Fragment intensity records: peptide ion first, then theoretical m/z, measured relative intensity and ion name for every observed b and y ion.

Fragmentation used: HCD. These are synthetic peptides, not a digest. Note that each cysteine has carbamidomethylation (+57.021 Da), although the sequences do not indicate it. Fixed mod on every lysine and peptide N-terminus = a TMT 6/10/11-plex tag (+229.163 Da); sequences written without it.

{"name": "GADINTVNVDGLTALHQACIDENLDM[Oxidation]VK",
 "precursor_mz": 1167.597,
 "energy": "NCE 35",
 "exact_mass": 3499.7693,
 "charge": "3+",
 "mzs": [287.1917,358.2288,376.2757,473.2557,475.3441,586.3398,622.3796,700.3827,737.4065,801.4304,850.4905,900.4988,909.4398,910.9888,964.5335,975.0181,1010.5367,1014.5417,1090.5520,1093.5760,1113.6101,1137.0770,1204.6075,1208.6030,1228.6371,1269.1288,1285.6586,1321.6871,1326.1503,1398.7427,1440.2058,1499.7903,1552.7549,1570.8274,1680.8135,1683.9115,1817.8723,1820.9703],
 "intensities": [82,122,734,999,214,285,275,438,122,601,82,866,143,204,143,326,194,662,92,143,418,41,102,173,754,41,296,82,41,224,51,173,255,235,82,357,61,31],
 "ion": ["b1","b2","y1","b3","y2","b4","y3","b5","y4","b6","y5","b7","y13(2+)","b16(2+)","y6","b17(2+)","b18(2+)","b8","b19(2+)","y7","b9","y18(2+)","b21(2+)","y8","b10","b22(2+)","b11","y9","b23(2+)","b12","b25(2+)","b13","y11","b14","y12","b15","y13","b16"]}

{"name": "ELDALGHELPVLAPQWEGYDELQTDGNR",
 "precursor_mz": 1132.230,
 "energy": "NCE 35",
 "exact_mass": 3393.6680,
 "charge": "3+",
 "mzs": [175.1190,346.1833,359.2128,461.2103,472.2969,483.2663,547.7876,562.2579,587.3238,604.3297,652.8560,658.3609,690.3165,702.3903,758.9323,771.4450,794.4508,803.4006,828.4664,904.3977,932.4432,965.5254,1047.4701,1094.5680,1207.6520,1210.5334,1267.5549,1304.7048,1396.5975,1403.7732,1516.8573,1582.6769,1587.8944,1710.7355,1807.7882,1878.8253,1991.9093],
 "intensities": [30,300,20,20,20,350,999,40,160,599,170,110,40,170,50,160,40,70,440,20,150,110,50,250,200,30,180,10,90,40,40,100,40,20,270,60,30],
 "ion": ["y1","y3","b1","y4","b2","b7(2+)","b8(2+)","y5","b3","b9(2+)","b10(2+)","b4","y6","b11(2+)","b12(2+)","b5","b13(2+)","y7","b6","y15(2+)","y8","b7","y9","b8","b9","y10","y11","b10","y12","b11","b12","y13","b13","y14","y15","y16","y17"]}

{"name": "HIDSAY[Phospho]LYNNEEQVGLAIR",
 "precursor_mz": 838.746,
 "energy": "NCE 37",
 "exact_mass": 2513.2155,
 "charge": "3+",
 "mzs": [175.1190,288.2030,298.1737,341.6897,359.2401,367.2291,377.2083,472.3242,480.3132,498.7231,529.3456,555.2651,595.3401,628.4141,682.3721,753.4092,756.4727,815.3610,885.5153,996.4389,1014.5579,1109.5229,1128.6007,1242.6437,1272.5863,1386.6293,1405.7070,1518.7911],
 "intensities": [280,80,120,260,190,230,250,60,140,999,450,90,370,250,140,410,240,30,320,360,140,200,150,140,70,30,50,30],
 "ion": ["y1","y2","b3(2+)","b4(2+)","y3","b1","b5(2+)","y4","b2","b6(2+)","y5","b7(2+)","b3","y6","b4","b5","y7","b11(2+)","y8","b6","y9","b7","y10","y11","b8","b9","y12","y13"]}

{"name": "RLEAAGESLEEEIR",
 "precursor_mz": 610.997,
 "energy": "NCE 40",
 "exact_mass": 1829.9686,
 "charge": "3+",
 "mzs": [175.1190,193.6393,250.1813,288.2030,314.7026,350.2212,385.7397,386.2713,414.2505,417.2456,478.7718,499.3554,522.2878,546.2882,578.8298,628.3979,643.3511,675.3308,699.4351,707.8724,770.4722,772.3937,788.4149,827.4937,828.9357,875.4469,956.5363,1004.4895,1043.5682,1061.5110,1132.5481,1156.6523,1203.5852,1285.6949],
 "intensities": [839,140,40,999,500,150,160,50,240,210,529,20,629,370,250,110,599,679,80,300,90,200,310,130,40,519,170,100,220,280,150,60,100,80],
 "ion": ["y1","b1(2+)","b2(2+)","y2","b3(2+)","b4(2+)","b5(2+)","b1","b6(2+)","y3","b7(2+)","b2","b8(2+)","y4","b9(2+)","b3","b10(2+)","y5","b4","b11(2+)","b5","b12(2+)","y6","b6","b13(2+)","y7","b7","y8","b8","y9","y10","b9","y11","b10"]}

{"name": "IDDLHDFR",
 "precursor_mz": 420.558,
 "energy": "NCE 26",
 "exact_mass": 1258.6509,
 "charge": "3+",
 "mzs": [175.1190,287.6403,322.1874,343.2543,344.1823,401.6957,412.2292,437.2143,458.2812,459.2092,469.7427,573.3082,686.3922,917.4112],
 "intensities": [40,609,460,30,440,40,40,370,130,10,120,999,260,20],
 "ion": ["y1","y4(2+)","y2","b1","y5(2+)","y6(2+)","b5(2+)","y3","b2","y7(2+)","b6(2+)","b3","b4","y7"]}

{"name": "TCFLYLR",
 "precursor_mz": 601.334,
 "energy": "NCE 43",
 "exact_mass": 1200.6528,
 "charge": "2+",
 "mzs": [175.1190,288.2030,331.2179,451.2664,491.2485,564.3504,638.3170,711.4188,751.4010,871.4495,914.4644,1027.5485],
 "intensities": [999,90,170,80,480,50,749,50,539,110,150,60],
 "ion": ["y1","y2","b1","y3","b2","y4","b3","y5","b4","y6","b5","b6"]}

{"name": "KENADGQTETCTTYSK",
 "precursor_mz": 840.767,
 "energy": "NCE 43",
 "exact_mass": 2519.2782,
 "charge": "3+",
 "mzs": [294.2177,358.7390,376.2757,415.7604,451.2790,463.3078,508.7925,537.3032,587.4281,601.3325,626.3711,651.8563,716.3776,727.4188,766.9015,828.4664,830.5136,846.9168,901.5507,988.4971,1016.5777,1073.5991,1089.5448,1201.6577,1218.5874,1302.7054],
 "intensities": [20,130,350,190,80,609,999,180,100,420,410,160,140,300,40,200,90,20,30,100,170,60,70,60,20,20],
 "ion": ["b1(2+)","b2(2+)","y1","b3(2+)","b4(2+)","y2","b5(2+)","b6(2+)","b1","b7(2+)","y3","b8(2+)","b9(2+)","y4","b10(2+)","y5","b3","b11(2+)","b4","y6","b5","b6","y7","b7","y8","b8"]}

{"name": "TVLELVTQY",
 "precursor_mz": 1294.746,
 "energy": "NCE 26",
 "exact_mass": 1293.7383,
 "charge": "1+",
 "mzs": [331.2179,430.2863,543.3704,672.4130,785.4970,884.5654,985.6131,1113.6716],
 "intensities": [30,80,110,320,589,999,410,370],
 "ion": ["b1","b2","b3","b4","b5","b6","b7","b8"]}

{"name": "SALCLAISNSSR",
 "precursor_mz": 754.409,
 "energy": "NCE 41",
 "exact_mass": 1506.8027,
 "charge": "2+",
 "mzs": [175.1190,262.1510,317.2022,349.1830,388.2393,463.2259,501.3234,550.2579,661.3541,663.3420,734.3792,774.4381,845.4752,847.4632,958.5593,1007.4938,1045.5913,1120.5779,1159.6343,1191.6150],
 "intensities": [519,130,579,120,669,100,539,190,999,140,200,589,699,160,80,220,30,130,20,140],
 "ion": ["y1","y2","b1","y3","b2","y4","b3","y5","b4","y6","y7","b5","b6","y8","b7","y9","b8","y10","b9","y11"]}